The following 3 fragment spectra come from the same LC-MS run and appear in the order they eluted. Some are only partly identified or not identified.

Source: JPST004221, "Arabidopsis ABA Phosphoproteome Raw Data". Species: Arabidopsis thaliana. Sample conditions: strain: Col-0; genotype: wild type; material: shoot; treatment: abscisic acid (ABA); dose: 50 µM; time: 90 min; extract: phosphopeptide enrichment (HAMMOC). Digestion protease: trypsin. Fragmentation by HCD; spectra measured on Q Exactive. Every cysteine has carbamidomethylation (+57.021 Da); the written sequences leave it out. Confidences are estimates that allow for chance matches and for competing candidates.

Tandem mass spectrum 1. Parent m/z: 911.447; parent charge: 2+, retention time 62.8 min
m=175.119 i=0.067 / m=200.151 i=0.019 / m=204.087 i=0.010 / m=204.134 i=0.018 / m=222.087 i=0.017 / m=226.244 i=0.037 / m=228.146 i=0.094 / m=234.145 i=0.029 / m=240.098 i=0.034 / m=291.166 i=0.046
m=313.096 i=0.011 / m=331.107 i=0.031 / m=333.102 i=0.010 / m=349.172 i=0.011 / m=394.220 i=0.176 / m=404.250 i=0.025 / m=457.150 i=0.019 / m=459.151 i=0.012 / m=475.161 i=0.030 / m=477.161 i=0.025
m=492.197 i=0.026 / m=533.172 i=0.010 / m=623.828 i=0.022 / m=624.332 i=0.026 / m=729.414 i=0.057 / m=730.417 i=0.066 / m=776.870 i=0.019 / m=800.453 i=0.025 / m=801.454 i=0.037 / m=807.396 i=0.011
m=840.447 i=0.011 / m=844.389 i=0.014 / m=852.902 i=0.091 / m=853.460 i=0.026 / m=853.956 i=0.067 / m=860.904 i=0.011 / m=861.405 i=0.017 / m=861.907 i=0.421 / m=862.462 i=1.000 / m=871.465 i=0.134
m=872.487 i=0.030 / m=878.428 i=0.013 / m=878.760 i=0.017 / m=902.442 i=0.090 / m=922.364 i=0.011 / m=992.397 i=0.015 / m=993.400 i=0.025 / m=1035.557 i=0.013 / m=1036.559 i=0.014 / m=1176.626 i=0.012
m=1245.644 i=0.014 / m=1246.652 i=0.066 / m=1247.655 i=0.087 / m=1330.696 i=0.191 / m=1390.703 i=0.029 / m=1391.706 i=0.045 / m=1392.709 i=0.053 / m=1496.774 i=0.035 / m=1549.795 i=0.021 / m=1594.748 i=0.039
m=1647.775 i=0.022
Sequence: RAPS[Phospho]PGGGSSTIVTLADR
ID confidence: 60%
Alternatives: none close
Fragment annotation:
m=175.119 i=0.067 <y1> / m=200.151 i=0.019 <a2> / m=204.087 i=0.010 <unknown> / m=204.134 i=0.018 <unknown> / m=222.087 i=0.017 <unknown> / m=226.244 i=0.037 <unknown> / m=228.146 i=0.094 <b2> / m=234.145 i=0.029 <unknown> / m=240.098 i=0.034 <unknown> / m=291.166 i=0.046 <unknown>
m=313.096 i=0.011 <unknown> / m=331.107 i=0.031 <unknown> / m=333.102 i=0.010 <unknown> / m=349.172 i=0.011 <unknown> / m=394.220 i=0.176 <b4-H3PO4> / m=404.250 i=0.025 <unknown> / m=457.150 i=0.019 <unknown> / m=459.151 i=0.012 <unknown> / m=475.161 i=0.030 <unknown> / m=477.161 i=0.025 <unknown>
m=492.197 i=0.026 <b4> / m=533.172 i=0.010 <unknown> / m=623.828 i=0.022 <unknown> / m=624.332 i=0.026 <unknown> / m=729.414 i=0.057 <unknown> / m=730.417 i=0.066 <unknown> / m=776.870 i=0.019 <unknown> / m=800.453 i=0.025 <unknown> / m=801.454 i=0.037 <unknown> / m=807.396 i=0.011 <unknown>
m=840.447 i=0.011 <unknown> / m=844.389 i=0.014 <unknown> / m=852.902 i=0.091 <unknown> / m=853.460 i=0.026 <unknown> / m=853.956 i=0.067 <unknown> / m=860.904 i=0.011 <unknown> / m=861.405 i=0.017 <unknown> / m=861.907 i=0.421 <unknown> / m=862.462 i=1.000 <precursor-H3PO4^2> / m=871.465 i=0.134 <unknown>
m=872.487 i=0.030 <unknown> / m=878.428 i=0.013 <unknown> / m=878.760 i=0.017 <unknown> / m=902.442 i=0.090 <precursor-H2O^2> / m=922.364 i=0.011 <unknown> / m=992.397 i=0.015 <unknown> / m=993.400 i=0.025 <unknown> / m=1035.557 i=0.013 <unknown> / m=1036.559 i=0.014 <unknown> / m=1176.626 i=0.012 <y12>
m=1245.644 i=0.014 <unknown> / m=1246.652 i=0.066 <unknown> / m=1247.655 i=0.087 <unknown> / m=1330.696 i=0.191 <y14> / m=1390.703 i=0.029 <unknown> / m=1391.706 i=0.045 <unknown> / m=1392.709 i=0.053 <unknown> / m=1496.774 i=0.035 <y16-H3PO4> / m=1549.795 i=0.021 <b17-H3PO4> / m=1594.748 i=0.039 <y16>
m=1647.775 i=0.022 <b17>

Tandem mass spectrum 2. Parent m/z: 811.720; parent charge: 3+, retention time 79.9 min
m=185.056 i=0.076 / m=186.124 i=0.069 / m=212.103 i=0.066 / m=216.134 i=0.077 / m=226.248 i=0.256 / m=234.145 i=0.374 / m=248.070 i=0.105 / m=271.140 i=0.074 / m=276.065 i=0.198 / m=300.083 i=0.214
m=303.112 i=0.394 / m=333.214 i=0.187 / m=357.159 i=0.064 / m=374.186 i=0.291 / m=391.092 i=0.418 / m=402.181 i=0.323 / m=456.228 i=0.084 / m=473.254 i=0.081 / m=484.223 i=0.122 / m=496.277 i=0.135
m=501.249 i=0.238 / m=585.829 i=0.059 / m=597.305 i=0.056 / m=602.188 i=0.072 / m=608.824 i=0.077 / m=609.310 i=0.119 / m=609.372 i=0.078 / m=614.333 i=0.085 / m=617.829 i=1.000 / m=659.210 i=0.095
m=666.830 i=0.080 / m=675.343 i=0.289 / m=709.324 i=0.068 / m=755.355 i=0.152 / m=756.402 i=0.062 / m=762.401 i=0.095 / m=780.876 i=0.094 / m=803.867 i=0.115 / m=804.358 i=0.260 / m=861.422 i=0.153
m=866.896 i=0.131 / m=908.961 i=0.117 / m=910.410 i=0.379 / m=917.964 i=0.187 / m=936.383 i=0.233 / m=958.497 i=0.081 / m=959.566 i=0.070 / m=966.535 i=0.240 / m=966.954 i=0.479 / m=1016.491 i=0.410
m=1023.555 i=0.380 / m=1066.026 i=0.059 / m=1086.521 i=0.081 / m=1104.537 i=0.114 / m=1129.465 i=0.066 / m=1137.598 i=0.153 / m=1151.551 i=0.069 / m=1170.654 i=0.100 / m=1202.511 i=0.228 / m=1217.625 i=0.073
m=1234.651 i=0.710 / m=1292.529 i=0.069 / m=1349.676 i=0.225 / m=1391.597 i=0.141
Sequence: MGNVVISSLDSKPGMS[Phospho]QSSSTLK
ID confidence: 30%
Alternatives: MGNVVISSLDSKPGMSQS[Phospho]SSTLK - 25%; MGNVVISSLDSKPGMSQSS[Phospho]STLK - 15%; MGNVVISSLDSKPGMSQSSS[Phospho]TLK - 10%
Fragment annotation (first sequence):
m=185.056 i=0.076 <unknown> / m=186.124 i=0.069 <unknown> / m=212.103 i=0.066 <unknown> / m=216.134 i=0.077 <unknown> / m=226.248 i=0.256 <unknown> / m=234.145 i=0.374 <unknown> / m=248.070 i=0.105 <unknown> / m=271.140 i=0.074 <internal-GNV> / m=276.065 i=0.198 <unknown> / m=300.083 i=0.214 <unknown>
m=303.112 i=0.394 <b3> / m=333.214 i=0.187 <unknown> / m=357.159 i=0.064 <unknown> / m=374.186 i=0.291 <a4> / m=391.092 i=0.418 <unknown> / m=402.181 i=0.323 <b4> / m=456.228 i=0.084 <unknown> / m=473.254 i=0.081 <a5> / m=484.223 i=0.122 <b5-NH3> / m=496.277 i=0.135 <unknown>
m=501.249 i=0.238 <b5> / m=585.829 i=0.059 <unknown> / m=597.305 i=0.056 <b6-NH3> / m=602.188 i=0.072 <unknown> / m=608.824 i=0.077 <unknown> / m=609.310 i=0.119 <unknown> / m=609.372 i=0.078 <unknown> / m=614.333 i=0.085 <b6> / m=617.829 i=1.000 <unknown> / m=659.210 i=0.095 <unknown>
m=666.830 i=0.080 <unknown> / m=675.343 i=0.289 <unknown> / m=709.324 i=0.068 <y13^2> / m=755.355 i=0.152 <unknown> / m=756.402 i=0.062 <unknown> / m=762.401 i=0.095 <unknown> / m=780.876 i=0.094 <unknown> / m=803.867 i=0.115 <unknown> / m=804.358 i=0.260 <unknown> / m=861.422 i=0.153 <y17-H3PO4^2>
m=866.896 i=0.131 <y16^2> / m=908.961 i=0.117 <unknown> / m=910.410 i=0.379 <y17^2> / m=917.964 i=0.187 <y18-H3PO4^2> / m=936.383 i=0.233 <unknown> / m=958.497 i=0.081 <unknown> / m=959.566 i=0.070 <unknown> / m=966.535 i=0.240 <unknown> / m=966.954 i=0.479 <y18^2> / m=1016.491 i=0.410 <unknown>
m=1023.555 i=0.380 <unknown> / m=1066.026 i=0.059 <y20^2> / m=1086.521 i=0.081 <b11-NH3> / m=1104.537 i=0.114 <y11-H3PO4> / m=1129.465 i=0.066 <unknown> / m=1137.598 i=0.153 <unknown> / m=1151.551 i=0.069 <y22^2> / m=1170.654 i=0.100 <unknown> / m=1202.511 i=0.228 <y11> / m=1217.625 i=0.073 <unknown>
m=1234.651 i=0.710 <unknown> / m=1292.529 i=0.069 <unknown> / m=1349.676 i=0.225 <unknown> / m=1391.597 i=0.141 <unknown>

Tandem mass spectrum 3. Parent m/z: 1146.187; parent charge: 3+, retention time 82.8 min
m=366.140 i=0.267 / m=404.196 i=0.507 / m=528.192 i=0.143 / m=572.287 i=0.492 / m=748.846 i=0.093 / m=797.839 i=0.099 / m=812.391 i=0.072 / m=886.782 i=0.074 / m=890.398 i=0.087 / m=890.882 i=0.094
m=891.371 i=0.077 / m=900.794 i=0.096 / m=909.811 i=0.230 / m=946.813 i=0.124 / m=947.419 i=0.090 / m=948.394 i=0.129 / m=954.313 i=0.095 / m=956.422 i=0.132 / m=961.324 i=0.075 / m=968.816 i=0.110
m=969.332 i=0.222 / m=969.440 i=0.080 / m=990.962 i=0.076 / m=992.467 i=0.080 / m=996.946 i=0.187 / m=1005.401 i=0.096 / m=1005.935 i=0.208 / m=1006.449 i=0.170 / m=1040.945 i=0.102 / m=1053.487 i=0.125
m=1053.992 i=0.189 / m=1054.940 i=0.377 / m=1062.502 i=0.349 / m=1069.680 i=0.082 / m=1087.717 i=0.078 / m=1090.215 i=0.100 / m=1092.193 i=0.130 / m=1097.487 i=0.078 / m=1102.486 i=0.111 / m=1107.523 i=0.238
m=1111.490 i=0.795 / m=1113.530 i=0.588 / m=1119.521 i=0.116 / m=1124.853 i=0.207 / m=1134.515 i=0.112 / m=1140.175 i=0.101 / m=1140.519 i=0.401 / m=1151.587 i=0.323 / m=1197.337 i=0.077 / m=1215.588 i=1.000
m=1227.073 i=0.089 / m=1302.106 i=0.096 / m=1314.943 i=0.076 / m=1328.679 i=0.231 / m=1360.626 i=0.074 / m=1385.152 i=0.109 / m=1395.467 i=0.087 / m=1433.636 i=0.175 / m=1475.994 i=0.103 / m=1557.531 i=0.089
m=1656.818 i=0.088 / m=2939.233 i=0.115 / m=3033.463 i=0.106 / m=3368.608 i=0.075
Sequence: RAPGGS[Phospho]PTYSTGSSAHWDNVIPM[Oxidation]GTLQPAPCK
ID confidence: 45%
Alternatives: RAPGGSPTYS[Phospho]TGSSAHWDNVIPM[Oxidation]GTLQPAPCK - 15%; RAPGGSPT[Phospho]YSTGSSAHWDNVIPM[Oxidation]GTLQPAPCK - 10%; RAPGGSPTYSTGSS[Phospho]AHWDNVIPM[Oxidation]GTLQPAPCK - 10%
Fragment annotation (first sequence):
m=366.140 i=0.267 <unknown> / m=404.196 i=0.507 <y3> / m=528.192 i=0.143 <unknown> / m=572.287 i=0.492 <y5> / m=748.846 i=0.093 <b16-H3PO4^2> / m=797.839 i=0.099 <b16^2> / m=812.391 i=0.072 <unknown> / m=886.782 i=0.074 <unknown> / m=890.398 i=0.087 <unknown> / m=890.882 i=0.094 <b17^2>
m=891.371 i=0.077 <unknown> / m=900.794 i=0.096 <unknown> / m=909.811 i=0.230 <unknown> / m=946.813 i=0.124 <unknown> / m=947.419 i=0.090 <unknown> / m=948.394 i=0.129 <b18^2> / m=954.313 i=0.095 <unknown> / m=956.422 i=0.132 <b19-H3PO4^2> / m=961.324 i=0.075 <unknown> / m=968.816 i=0.110 <unknown>
m=969.332 i=0.222 <unknown> / m=969.440 i=0.080 <unknown> / m=990.962 i=0.076 <unknown> / m=992.467 i=0.080 <unknown> / m=996.946 i=0.187 <unknown> / m=1005.401 i=0.096 <b19^2> / m=1005.935 i=0.208 <unknown> / m=1006.449 i=0.170 <unknown> / m=1040.945 i=0.102 <unknown> / m=1053.487 i=0.125 <unknown>
m=1053.992 i=0.189 <unknown> / m=1054.940 i=0.377 <b20^2> / m=1062.502 i=0.349 <b21-H3PO4^2> / m=1069.680 i=0.082 <unknown> / m=1087.717 i=0.078 <unknown> / m=1090.215 i=0.100 <unknown> / m=1092.193 i=0.130 <unknown> / m=1097.487 i=0.078 <unknown> / m=1102.486 i=0.111 <b21-H2O^2> / m=1107.523 i=0.238 <unknown>
m=1111.490 i=0.795 <b21^2> / m=1113.530 i=0.588 <precursor-H3PO4^3> / m=1119.521 i=0.116 <unknown> / m=1124.853 i=0.207 <precursor-CH4SO^3> / m=1134.515 i=0.112 <unknown> / m=1140.175 i=0.101 <precursor-H2O^3> / m=1140.519 i=0.401 <precursor-NH3^3> / m=1151.587 i=0.323 <y11-CH4SO> / m=1197.337 i=0.077 <unknown> / m=1215.588 i=1.000 <y11>
m=1227.073 i=0.089 <y23-NH3^2> / m=1302.106 i=0.096 <unknown> / m=1314.943 i=0.076 <unknown> / m=1328.679 i=0.231 <y12> / m=1360.626 i=0.074 <unknown> / m=1385.152 i=0.109 <unknown> / m=1395.467 i=0.087 <unknown> / m=1433.636 i=0.175 <unknown> / m=1475.994 i=0.103 <unknown> / m=1557.531 i=0.089 <unknown>
m=1656.818 i=0.088 <y15> / m=2939.233 i=0.115 <unknown> / m=3033.463 i=0.106 <unknown> / m=3368.608 i=0.075 <unknown>